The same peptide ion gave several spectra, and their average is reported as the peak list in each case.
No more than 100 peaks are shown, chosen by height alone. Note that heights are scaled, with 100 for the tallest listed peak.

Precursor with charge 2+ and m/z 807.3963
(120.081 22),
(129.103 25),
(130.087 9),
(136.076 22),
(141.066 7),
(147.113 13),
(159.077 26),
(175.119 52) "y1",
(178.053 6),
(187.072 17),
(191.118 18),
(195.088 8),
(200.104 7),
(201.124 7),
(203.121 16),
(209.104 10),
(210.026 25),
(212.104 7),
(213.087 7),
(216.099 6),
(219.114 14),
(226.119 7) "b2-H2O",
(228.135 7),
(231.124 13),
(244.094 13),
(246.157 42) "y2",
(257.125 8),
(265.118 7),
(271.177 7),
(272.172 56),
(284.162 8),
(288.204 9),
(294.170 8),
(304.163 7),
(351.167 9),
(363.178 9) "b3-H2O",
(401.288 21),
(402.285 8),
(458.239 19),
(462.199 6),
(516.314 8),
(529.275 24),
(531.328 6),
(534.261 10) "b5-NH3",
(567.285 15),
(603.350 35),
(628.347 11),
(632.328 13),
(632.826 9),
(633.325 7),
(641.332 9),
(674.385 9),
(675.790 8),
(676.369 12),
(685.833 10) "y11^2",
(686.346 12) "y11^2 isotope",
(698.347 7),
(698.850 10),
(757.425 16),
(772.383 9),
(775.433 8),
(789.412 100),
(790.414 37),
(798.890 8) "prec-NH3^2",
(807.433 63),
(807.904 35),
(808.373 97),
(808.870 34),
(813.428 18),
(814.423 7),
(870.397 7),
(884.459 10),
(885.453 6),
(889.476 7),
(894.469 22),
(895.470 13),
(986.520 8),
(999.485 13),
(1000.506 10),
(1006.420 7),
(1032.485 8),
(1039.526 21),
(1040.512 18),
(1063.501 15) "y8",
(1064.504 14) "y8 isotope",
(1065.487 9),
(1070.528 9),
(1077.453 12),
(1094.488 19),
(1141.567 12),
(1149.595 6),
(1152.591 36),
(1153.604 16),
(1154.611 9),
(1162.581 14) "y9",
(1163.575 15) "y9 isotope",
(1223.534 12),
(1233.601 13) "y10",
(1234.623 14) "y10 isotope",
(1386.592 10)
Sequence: DKHAVTEQWLC(+57.02)AR
Conf.: 90%
Theoretical neutral mass: 1612.7780 Da
Matched intensity: 14%
Source protein: tRNA pseudouridine synthase D (truD, Q57261)
Position in protein: 80-92
Species: Escherichia coli

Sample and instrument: The biological source of the sample is Escherichia coli. Spectra were acquired by HCD fragmentation.